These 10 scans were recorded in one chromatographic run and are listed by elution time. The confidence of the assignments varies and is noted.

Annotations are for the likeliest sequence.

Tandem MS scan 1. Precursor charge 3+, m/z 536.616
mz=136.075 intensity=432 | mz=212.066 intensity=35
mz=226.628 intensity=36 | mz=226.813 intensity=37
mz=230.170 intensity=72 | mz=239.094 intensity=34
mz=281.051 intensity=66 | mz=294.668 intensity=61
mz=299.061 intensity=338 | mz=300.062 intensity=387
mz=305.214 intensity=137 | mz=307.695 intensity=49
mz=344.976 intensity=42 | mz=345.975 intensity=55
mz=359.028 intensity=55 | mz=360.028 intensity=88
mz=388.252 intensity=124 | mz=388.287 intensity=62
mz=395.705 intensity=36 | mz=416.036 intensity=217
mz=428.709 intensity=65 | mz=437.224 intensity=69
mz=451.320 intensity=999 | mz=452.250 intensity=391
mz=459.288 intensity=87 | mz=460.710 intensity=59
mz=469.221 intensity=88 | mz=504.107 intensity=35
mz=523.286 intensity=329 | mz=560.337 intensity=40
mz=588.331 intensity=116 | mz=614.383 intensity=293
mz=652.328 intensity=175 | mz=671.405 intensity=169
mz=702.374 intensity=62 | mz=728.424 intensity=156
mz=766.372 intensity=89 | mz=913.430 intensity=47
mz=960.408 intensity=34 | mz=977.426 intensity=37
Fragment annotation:
136.075: immonium Y
305.214: cleaved tag
307.695: y2++
451.320: y1
452.250: b1
459.288: b2-CH4SO
523.286: b2
588.331: b3-CH4SO
614.383: y2
652.328: b3
671.405: y3
702.374: b4-CH4SO
728.424: y4
766.372: b4
977.426: b7-NH3
Peptide: (tmtpro)-M(ox)AENNGGYK(tmtpro)
How sure: very high
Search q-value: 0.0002; Precursor neutral mass: 1606.826 Da

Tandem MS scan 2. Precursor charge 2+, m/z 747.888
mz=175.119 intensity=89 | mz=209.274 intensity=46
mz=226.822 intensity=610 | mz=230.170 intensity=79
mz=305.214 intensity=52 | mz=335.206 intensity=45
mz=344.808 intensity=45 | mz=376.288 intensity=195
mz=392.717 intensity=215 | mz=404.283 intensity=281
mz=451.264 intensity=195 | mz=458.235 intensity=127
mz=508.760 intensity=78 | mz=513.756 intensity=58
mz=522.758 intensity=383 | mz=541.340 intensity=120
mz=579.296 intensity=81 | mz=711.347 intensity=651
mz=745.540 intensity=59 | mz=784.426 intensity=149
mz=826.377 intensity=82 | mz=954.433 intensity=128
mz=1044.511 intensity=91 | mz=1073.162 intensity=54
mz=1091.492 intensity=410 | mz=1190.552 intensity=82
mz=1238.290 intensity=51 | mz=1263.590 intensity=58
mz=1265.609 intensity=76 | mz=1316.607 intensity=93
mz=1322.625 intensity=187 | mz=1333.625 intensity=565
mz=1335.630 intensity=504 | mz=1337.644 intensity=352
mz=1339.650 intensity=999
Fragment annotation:
175.119: y1
305.214: cleaved tag
376.288: a1
392.717: b4++
404.283: b1
451.264: y3
458.235: b5++
513.756: b6-H2O++
522.758: b6++
541.340: b2
579.296: b7++
711.347: y5
784.426: b4
826.377: y6
954.433: y7
1044.511: b6
1091.492: y8
Peptide: (tmtpro)-VHQDMELYR
How sure: very high
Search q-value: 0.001; Precursor neutral mass: 1493.761 Da

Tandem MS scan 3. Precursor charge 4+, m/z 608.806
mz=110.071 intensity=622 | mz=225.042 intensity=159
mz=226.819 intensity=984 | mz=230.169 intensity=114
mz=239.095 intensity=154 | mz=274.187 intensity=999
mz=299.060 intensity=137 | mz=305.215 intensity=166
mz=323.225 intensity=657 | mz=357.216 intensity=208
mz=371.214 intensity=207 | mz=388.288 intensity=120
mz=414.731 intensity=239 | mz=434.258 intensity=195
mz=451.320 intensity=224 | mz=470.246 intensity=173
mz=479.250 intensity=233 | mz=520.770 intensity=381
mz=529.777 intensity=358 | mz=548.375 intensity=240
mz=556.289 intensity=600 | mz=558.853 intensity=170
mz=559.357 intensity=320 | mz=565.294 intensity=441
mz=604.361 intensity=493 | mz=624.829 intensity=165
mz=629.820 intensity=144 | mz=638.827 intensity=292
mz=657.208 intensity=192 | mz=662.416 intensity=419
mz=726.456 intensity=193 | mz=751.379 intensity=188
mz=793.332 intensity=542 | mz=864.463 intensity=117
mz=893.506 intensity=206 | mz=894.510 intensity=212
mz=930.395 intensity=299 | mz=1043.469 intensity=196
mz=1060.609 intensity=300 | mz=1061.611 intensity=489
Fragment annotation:
110.071: immonium H
274.187: y2
305.215: cleaved tag
371.214: b4++
414.731: b5++
434.258: b1
470.246: b6-H2O++
479.250: b6++
520.770: b7-H2O++
529.777: b7++
556.289: b8-H2O++
565.294: b8++
604.361: b3
629.820: b9-H2O++
638.827: b9++
793.332: y7
930.395: y8
1043.469: y9
Peptide: (tmtpro)-ELGHSETAFLLHSDDSDVR
How sure: very high
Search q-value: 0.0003; Precursor neutral mass: 2431.195 Da

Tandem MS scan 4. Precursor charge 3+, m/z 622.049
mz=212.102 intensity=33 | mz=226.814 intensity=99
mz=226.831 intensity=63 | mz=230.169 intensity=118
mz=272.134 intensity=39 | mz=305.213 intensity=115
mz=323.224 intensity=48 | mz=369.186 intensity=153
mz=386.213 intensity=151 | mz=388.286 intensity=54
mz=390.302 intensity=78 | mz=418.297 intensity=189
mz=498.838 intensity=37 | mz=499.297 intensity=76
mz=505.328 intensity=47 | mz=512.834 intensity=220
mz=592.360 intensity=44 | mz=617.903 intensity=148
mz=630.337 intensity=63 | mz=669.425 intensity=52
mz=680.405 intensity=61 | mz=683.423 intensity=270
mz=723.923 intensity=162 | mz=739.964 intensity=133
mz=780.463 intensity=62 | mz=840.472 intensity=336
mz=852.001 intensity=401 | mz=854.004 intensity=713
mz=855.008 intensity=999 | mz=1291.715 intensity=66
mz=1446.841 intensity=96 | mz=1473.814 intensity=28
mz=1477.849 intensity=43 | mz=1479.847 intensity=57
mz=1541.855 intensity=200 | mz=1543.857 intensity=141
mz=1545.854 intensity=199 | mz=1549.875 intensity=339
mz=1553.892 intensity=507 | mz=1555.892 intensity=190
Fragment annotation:
272.134: y2-NH3
305.213: cleaved tag
369.186: y3-NH3
386.213: y3
390.302: a1
418.297: b1
499.297: y4
505.328: b2
512.834: b4++
592.360: b3
617.903: b6++
630.337: y5
680.405: y9++
683.423: b7++
723.923: y10++
739.964: b8++
840.472: y7
1446.841: y10
Peptide: (tmtpro)-ISSK(tmtpro)PLMLPNR
How sure: very high
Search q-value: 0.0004; Precursor neutral mass: 1863.125 Da

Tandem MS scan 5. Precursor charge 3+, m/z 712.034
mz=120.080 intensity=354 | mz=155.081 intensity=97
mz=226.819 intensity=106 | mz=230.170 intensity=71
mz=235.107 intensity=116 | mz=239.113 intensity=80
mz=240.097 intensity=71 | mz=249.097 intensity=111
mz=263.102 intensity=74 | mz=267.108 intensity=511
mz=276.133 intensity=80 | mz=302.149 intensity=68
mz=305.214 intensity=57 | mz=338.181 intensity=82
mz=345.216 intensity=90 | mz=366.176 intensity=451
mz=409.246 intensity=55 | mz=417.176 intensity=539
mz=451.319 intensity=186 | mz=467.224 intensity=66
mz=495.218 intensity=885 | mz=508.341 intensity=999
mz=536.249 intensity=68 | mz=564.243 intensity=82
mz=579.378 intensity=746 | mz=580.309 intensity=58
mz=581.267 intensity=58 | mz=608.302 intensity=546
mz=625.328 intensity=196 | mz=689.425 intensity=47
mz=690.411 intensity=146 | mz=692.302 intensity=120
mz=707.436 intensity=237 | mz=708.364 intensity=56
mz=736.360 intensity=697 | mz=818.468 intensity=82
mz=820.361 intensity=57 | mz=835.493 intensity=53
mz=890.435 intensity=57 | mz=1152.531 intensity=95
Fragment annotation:
120.080: immonium F
155.081: PG internal
235.107: FD-CO internal
239.113: a2
249.097: b2-H2O
263.102: FD internal
267.108: b2
276.133: FQ internal
302.149: PGF internal
305.214: cleaved tag
338.181: a3
366.176: b3
417.176: PGFD internal
451.319: y1
467.224: a4
495.218: b4
508.341: y2
564.243: PGFDF internal
579.378: y3
580.309: a5
608.302: b5
689.425: y4-H2O
690.411: y4-NH3
692.302: PGFDFQ internal
707.436: y4
708.364: a6
736.360: b6
818.468: y5-NH3
835.493: y5
890.435: b8
1152.531: b10
Peptide: (ac)-SHVELQPGFDFQQAGK(tmtpro)
How sure: very high
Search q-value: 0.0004; Precursor neutral mass: 2133.080 Da

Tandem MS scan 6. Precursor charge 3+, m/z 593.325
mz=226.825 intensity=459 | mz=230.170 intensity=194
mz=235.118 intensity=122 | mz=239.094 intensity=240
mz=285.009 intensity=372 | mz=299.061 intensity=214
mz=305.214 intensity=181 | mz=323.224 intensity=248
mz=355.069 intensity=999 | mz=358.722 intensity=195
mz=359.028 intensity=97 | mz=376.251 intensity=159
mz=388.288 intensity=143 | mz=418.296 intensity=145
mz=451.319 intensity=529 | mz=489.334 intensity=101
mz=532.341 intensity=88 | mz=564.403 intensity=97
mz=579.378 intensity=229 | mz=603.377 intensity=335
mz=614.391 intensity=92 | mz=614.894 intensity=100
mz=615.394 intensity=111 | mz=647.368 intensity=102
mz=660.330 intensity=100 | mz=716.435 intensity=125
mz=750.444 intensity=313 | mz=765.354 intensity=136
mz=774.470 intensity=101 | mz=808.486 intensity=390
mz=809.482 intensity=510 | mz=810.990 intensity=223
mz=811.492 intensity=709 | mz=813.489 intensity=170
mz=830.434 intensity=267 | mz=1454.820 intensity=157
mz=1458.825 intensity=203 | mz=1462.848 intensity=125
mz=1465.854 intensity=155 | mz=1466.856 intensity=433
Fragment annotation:
305.214: cleaved tag
418.296: b1
532.341: b2
647.368: b3
660.330: y5
830.434: y7
Peptide: (tmtpro)-LNDTSIGIELENR
How sure: high
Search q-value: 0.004; Precursor neutral mass: 1776.953 Da
Further peaks fit a co-eluting peptide: (tmtpro)-ALNFLTPHQK(tmtpro) [z=3] - y1 451.319, b2 489.334, y2 579.378, b3 603.377, y3 716.435, b4 750.444, y4 813.489

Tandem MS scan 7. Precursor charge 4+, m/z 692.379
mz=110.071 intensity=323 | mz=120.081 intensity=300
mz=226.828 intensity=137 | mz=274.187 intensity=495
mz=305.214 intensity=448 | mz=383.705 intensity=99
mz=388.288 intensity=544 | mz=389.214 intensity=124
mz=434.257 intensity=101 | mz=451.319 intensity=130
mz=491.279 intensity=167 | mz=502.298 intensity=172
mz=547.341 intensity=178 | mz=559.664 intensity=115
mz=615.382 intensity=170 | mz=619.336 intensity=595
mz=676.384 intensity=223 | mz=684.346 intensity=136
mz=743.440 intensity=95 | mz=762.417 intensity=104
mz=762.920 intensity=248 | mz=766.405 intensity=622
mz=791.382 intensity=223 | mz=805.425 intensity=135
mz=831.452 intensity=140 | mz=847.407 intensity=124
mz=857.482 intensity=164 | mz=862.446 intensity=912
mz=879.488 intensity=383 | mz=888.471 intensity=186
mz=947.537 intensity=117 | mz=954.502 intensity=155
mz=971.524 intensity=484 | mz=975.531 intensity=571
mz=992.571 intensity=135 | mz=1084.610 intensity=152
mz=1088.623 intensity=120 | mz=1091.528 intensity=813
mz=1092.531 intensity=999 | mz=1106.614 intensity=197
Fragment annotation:
110.071: immonium H
120.081: immonium F
305.214: cleaved tag
491.279: b2
502.298: QFLI internal
619.336: b3
684.346: y6
762.417: y10++
766.405: b4
847.407: y7
879.488: b5
992.571: b6
1091.528: y9
1092.531: y9 isotope
1106.614: b7
Peptide: (tmtpro)-GEQFLINHK(tmtpro)PFYFTGFGR
How sure: very high
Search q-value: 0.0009; Precursor neutral mass: 2765.487 Da

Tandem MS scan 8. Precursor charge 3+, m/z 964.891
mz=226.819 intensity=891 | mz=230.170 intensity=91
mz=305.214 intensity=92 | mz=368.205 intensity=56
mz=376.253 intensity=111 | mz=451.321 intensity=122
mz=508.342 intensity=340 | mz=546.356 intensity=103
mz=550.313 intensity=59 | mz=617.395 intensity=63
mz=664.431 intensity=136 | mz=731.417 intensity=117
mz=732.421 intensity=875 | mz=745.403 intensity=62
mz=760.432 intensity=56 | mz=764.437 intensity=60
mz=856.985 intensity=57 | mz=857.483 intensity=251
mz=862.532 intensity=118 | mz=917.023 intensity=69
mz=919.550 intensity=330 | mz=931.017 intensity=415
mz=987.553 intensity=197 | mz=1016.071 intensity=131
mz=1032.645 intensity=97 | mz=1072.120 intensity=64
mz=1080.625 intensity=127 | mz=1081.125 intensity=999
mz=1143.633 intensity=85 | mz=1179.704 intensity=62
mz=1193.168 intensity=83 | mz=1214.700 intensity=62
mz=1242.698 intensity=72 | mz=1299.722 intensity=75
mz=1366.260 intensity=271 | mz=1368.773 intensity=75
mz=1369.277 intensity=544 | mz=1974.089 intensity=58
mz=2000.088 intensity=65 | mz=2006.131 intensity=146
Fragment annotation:
305.214: cleaved tag
368.205: PNR internal
376.253: b1
451.321: y1
508.342: y2
546.356: b3
550.313: b8++
617.395: b4
664.431: y4
732.421: b5
857.483: b14++
862.532: y6
919.550: y7
931.017: b15++
987.553: b16++
1016.071: b17++
1032.645: y8
1072.120: y18-H2O++
1081.125: y18++
1143.633: b20++
1179.704: y9
1193.168: b21++
Peptide: (tmtpro)-AGLADPNRPIGSFLFLGPTGVGK(tmtpro)
How sure: very high
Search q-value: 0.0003; Precursor neutral mass: 2891.651 Da

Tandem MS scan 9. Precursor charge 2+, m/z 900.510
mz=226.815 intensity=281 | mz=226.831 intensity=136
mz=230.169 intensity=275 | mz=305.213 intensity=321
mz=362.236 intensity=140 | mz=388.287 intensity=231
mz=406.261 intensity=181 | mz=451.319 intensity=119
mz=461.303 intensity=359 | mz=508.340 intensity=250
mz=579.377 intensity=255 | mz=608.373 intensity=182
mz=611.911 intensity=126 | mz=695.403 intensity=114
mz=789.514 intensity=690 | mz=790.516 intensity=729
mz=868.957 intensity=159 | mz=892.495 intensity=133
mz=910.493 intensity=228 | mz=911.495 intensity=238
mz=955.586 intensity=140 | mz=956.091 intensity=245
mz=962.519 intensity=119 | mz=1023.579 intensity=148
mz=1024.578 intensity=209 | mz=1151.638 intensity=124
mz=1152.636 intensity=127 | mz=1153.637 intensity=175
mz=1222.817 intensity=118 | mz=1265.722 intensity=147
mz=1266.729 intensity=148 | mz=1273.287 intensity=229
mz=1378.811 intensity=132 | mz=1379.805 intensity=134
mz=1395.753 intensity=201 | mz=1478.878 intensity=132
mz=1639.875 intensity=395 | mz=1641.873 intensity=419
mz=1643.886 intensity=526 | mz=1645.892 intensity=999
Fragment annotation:
305.213: cleaved tag
406.261: b1
1395.753: b9-H2O
Peptide: (tmtpro)-TFNFFINQPLVR
How sure: very low
Alternatives: (tmtpro)-TFNFFLNQPLVR, very low
Precursor neutral mass: 1799.005 Da

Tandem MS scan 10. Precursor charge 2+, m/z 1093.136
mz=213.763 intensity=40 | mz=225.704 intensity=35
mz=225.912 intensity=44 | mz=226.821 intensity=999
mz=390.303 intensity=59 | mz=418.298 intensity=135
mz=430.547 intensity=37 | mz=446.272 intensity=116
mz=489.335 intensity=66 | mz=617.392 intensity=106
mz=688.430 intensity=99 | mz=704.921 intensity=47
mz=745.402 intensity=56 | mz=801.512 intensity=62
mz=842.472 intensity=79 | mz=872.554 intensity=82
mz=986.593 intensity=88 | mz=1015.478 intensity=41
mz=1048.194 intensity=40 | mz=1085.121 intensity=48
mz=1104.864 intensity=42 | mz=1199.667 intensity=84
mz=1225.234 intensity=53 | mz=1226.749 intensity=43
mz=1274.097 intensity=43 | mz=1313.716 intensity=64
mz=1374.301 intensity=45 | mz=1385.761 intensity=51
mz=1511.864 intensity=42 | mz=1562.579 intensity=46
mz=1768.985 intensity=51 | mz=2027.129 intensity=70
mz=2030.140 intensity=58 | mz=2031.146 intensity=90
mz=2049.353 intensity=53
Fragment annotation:
390.303: a1
418.298: b1
446.272: y4
489.335: b2
617.392: b3
688.430: b4
801.512: b5
842.472: y8
872.554: b6
986.593: b7
1199.667: y11
1313.716: y12
Peptide: (tmtpro)-LAQALANPLFPALDSALR
How sure: very high
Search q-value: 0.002; Precursor neutral mass: 2184.257 Da

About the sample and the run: enzyme=trypsin. Data acquired on Orbitrap Fusion Lumos.